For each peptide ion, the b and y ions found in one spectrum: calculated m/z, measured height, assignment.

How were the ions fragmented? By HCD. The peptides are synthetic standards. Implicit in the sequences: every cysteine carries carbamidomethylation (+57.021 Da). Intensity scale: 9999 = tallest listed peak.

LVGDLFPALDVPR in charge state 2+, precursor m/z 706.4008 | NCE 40
175.119/4440[y1]  213.160/4585[b2]
270.181/831[b3]  272.172/3730[y2]
371.240/7045[y3]  384.224/818[y7^2]
385.208/1900[b4]  486.267/1384[y4]
498.292/392[b5]  599.351/856[y5]
670.388/824[y6]  767.441/9999[y7]
914.509/2829[y8]  1027.594/1407[y9]
1142.620/416[y10]  1199.642/2639[y11]

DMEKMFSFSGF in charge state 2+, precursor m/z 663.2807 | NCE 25
166.086/9999[y1]  223.108/4204[y2]
247.075/1097[b2]  310.140/3442[y3]
544.240/1821[y5]  782.321/1684[b6]
950.444/1162[y8]  1016.422/1389[b8]
1079.487/1344[y9]  1103.454/881[b9]
1160.475/1065[b10]

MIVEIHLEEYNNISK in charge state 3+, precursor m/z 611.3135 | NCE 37
147.113/3620[y1]  234.145/9999[y2]
245.132/5497[b2]  347.229/1444[y3]
461.272/1947[y4]  575.315/1608[y5]
623.807/6005[y10^2]  680.349/1468[y11^2]
738.378/2369[y6]  744.870/879[y12^2]
794.404/1085[y13^2]  850.946/302[y14^2]
867.421/2191[y7]  996.463/5834[y8]
1109.547/5771[y9]  1246.606/2259[y10]

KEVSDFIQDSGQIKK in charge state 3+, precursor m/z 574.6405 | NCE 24
147.113/1243[y1]  258.145/273[b2]
275.208/1100[y2]  330.706/2578[y6^2]
353.674/272[b6^2]  357.213/445[b3]
388.219/738[y7^2]  388.292/525[y3]
410.216/858[b7^2]  444.245/497[b4]
452.248/2605[y8^2]  474.245/571[b8^2]
508.790/1042[y9^2]  531.759/365[b9^2]
559.272/2378[b5]  573.372/1376[y5]
582.325/1374[y10^2]  639.838/275[y11^2]
660.404/2517[y6]  667.815/203[b12^2]
683.354/1575[y12^2]  706.341/9999[b6]
724.357/424[b13^2]  732.888/4577[y13^2]
775.431/6293[y7]  788.404/921[b14^2]
797.410/8173[y14^2]  819.425/4421[b7]
903.489/5219[y8]  947.483/430[b8]
1016.573/351[y9]  1062.510/707[b9]

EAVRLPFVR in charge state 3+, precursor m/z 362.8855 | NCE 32
175.119/4631[y1]  201.087/133[b2]
259.658/1509[y4^2]  274.187/3681[y2]
285.174/40[b5^2]  316.200/76[y5^2]
394.250/3120[y6^2]  421.256/8622[y3]
443.785/4069[y7^2]  456.257/268[b4]
479.303/2229[y8^2]  518.309/9999[y4]
569.341/159[b5]  631.393/973[y5]

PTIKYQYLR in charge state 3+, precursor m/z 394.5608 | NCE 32
175.119/2274[y1]  199.108/930[b2]
288.203/952[y2]  302.179/81[b5^2]
312.192/344[b3]  435.745/5063[y6^2]
440.287/156[b4]  451.266/3259[y3]
492.287/637[y7^2]  542.811/1217[y8^2]
579.325/3784[y4]  603.350/77[b5]
742.388/9999[y5]  870.483/6694[y6]
983.567/180[y7]

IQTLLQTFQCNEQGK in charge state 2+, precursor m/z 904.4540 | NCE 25
147.113/367[y1]  204.134/2590[y2]
242.150/6235[b2]  332.193/1433[y3]
343.198/5771[b3]  456.282/5209[b4]
461.235/972[y4]  569.366/2690[b5]
575.278/1401[y5]  620.275/405[y10^2]
676.817/869[y11^2]  697.424/1482[b6]
733.359/369[y12^2]  735.309/3752[y6]
783.883/1826[y13^2]  798.472/885[b7]
847.912/762[y14^2]  863.368/3906[y7]
945.540/633[b8]  1010.436/5673[y8]
1073.599/408[b9]  1111.484/9906[y9]
1233.630/206[b10]  1239.542/9999[y10]
1347.673/98[b11]  1352.626/7577[y11]
1465.710/2663[y12]  1476.715/367[b12]
1566.758/5195[y13]  1604.774/395[b13]
1661.795/86[b14]

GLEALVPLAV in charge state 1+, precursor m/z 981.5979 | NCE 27
171.113/206[b2]  189.123/145[y2]
300.155/362[b3]  302.207/145[y3]
371.193/1929[b4]  399.260/9999[y4]
484.277/6015[b5]  498.329/1208[y5]
583.345/6367[b6]  611.413/51[y6]
680.398/328[b7]  682.450/29[y7]
793.482/378[b8]  811.492/13[y8]
864.519/876[b9]